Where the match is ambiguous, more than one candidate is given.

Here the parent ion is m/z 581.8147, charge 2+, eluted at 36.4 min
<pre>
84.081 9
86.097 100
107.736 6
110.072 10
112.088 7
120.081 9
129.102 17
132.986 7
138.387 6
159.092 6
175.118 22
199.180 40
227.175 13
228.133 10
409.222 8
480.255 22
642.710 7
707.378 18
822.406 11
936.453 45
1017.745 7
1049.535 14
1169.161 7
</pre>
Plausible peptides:
1) ILNDNIAYAR (secure)
Elemental formula: C51H83N15O16
Error: +0.5 ppm
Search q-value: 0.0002
Order not fixed by the main ion series: N5-I6, Y8-A9
What each peak is:
mz,ion
86.097,L/I immonium
936.453,y8+
199.180,a2+
175.118,y1+
480.255,y4+
707.378,y6+
1049.535,y9+
227.175,b2+
822.406,y7+
228.133,internal-LN
409.222,y3+
112.088,R-NH3 immonium

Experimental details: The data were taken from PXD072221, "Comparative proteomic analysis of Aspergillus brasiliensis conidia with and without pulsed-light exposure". The sample was obtained from Aspergillus brasiliensis CBS 101740. Sample conditions: strain: CBS 101740; material: conidia; treatment: pulsed light; dose: 1.24 J/cm2. Protease: trypsin. The peptides were measured on Q Exactive HF.